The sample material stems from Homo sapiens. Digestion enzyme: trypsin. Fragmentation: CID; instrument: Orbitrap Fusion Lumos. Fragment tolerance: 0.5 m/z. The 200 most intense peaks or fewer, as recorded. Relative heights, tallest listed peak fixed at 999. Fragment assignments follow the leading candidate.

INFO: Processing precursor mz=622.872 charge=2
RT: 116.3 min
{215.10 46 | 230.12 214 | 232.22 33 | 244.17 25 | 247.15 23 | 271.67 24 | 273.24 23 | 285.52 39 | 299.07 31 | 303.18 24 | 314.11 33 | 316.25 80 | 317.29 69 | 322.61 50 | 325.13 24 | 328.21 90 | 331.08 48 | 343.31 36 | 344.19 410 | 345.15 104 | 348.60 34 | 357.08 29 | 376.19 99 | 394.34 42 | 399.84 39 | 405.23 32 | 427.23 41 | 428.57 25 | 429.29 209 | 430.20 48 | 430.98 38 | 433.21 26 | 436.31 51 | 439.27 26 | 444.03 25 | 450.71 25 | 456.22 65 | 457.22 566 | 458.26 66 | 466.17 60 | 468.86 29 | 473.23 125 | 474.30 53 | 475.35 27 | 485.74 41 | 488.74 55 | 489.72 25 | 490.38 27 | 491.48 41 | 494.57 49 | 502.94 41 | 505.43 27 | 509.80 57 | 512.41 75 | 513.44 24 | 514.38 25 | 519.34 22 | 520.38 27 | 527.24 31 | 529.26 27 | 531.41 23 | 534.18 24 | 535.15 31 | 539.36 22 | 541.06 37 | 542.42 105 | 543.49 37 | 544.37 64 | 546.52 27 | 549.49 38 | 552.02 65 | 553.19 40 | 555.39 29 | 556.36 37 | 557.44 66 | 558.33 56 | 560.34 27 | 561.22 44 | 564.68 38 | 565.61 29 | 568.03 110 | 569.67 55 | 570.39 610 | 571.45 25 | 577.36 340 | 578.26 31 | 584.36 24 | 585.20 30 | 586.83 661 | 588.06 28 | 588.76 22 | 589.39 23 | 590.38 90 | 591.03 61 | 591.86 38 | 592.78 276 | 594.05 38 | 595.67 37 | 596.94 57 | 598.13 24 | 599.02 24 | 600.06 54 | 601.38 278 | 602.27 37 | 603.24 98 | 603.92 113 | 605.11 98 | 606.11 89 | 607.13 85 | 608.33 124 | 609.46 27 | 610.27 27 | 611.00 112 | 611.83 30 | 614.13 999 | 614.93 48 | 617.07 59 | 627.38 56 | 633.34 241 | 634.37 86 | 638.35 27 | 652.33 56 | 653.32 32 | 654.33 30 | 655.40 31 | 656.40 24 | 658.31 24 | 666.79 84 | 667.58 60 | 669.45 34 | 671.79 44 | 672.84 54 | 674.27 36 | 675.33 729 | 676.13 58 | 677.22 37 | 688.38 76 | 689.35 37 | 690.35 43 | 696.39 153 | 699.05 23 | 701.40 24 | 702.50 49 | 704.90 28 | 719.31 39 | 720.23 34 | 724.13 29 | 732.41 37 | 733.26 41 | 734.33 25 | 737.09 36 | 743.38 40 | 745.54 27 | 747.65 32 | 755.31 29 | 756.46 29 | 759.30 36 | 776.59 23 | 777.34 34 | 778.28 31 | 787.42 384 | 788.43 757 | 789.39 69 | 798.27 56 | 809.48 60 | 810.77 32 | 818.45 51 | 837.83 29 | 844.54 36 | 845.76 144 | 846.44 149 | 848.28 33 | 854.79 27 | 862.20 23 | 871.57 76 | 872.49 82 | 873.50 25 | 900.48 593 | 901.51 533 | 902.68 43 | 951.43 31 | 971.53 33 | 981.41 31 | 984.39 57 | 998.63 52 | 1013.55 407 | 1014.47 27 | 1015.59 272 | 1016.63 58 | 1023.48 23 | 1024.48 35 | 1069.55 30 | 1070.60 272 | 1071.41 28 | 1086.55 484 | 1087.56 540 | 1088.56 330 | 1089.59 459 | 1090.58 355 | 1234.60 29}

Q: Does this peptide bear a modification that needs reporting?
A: Yes, it carries a TMT 6/10/11-plex tag on the N-terminus and carbamidomethylation on C5.

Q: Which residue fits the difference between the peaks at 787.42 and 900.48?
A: The gap comes to 113.06. The residue that fits is leucine or isoleucine (L/I), residue mass 113.08.

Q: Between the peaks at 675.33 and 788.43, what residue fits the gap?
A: Observed difference: 113.10. Matching residue: leucine or isoleucine (L/I). Residue mass: 113.08.

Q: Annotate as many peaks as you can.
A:
230.12 y4²⁺
675.33 y6
788.43 y7
901.51 y8
344.19 b1
457.22 b2
570.39 b3
627.38 b4
787.42 b5
900.48 b6
1013.55 b7
1070.60 b8
328.21 y3-NH3
601.38 y5-NH3
439.27 b2-H2O
316.25 a1
429.29 a2
542.42 a3
872.49 a6
614.13 parent-H2O²⁺
571.45 b3 M+1
602.27 y5-NH3 M+1
676.13 y6 M+1
789.39 y7 M+1
902.68 y8 M+1
1014.47 b7 M+1
1071.41 b8 M+1

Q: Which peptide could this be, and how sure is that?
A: [TMT6plex]-NLIGC[Carbamidomethyl]IIGR
How sure: 99%

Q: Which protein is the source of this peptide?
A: Poly(rC)-binding protein 1 (PCBP1, Q15365), residues 289 to 297.